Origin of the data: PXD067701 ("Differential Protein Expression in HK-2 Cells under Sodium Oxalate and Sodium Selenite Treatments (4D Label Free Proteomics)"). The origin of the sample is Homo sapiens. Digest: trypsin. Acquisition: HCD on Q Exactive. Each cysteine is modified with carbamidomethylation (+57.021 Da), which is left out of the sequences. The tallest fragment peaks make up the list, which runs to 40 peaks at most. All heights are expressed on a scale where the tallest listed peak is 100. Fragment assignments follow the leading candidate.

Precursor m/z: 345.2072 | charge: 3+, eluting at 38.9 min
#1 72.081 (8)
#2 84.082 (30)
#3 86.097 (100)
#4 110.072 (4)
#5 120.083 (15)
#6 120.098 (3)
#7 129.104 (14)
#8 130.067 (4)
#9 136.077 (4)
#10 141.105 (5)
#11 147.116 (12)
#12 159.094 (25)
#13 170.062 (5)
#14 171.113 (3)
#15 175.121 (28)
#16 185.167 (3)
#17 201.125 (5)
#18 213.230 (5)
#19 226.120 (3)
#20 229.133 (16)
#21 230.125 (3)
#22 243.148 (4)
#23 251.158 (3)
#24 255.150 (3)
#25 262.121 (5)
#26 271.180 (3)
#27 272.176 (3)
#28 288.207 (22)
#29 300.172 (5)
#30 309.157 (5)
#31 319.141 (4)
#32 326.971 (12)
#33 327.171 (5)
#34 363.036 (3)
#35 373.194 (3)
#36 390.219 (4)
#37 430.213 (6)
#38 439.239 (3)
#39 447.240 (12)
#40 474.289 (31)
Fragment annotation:
86.097	immonium L/I
474.289	y3
84.082	immonium K-NH3
175.121	y1
159.094	immonium W
288.207	y2
229.133	y3-NH3(2+)
120.083	immonium F
447.240	b4
430.213	b4-NH3
262.121	int(NF)
300.172	int(IW)
243.148	b2
390.219	b3
271.180	y2-NH3
226.120	b2-NH3
171.113	int(GI)
373.194	b3-NH3
Top candidate: KNFGIWLR [99%]
Modified residues: none
Calculated monoisotopic mass: 1032.5869 Da
Explained intensity: 73%
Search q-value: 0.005
From protein: Large ribosomal subunit protein eL20 (RPL18A, Q02543)
Residues: 76-83
Organism: Homo sapiens
Observed mass: 1032.600 Da
Order not fixed by the main ion series: K1-N2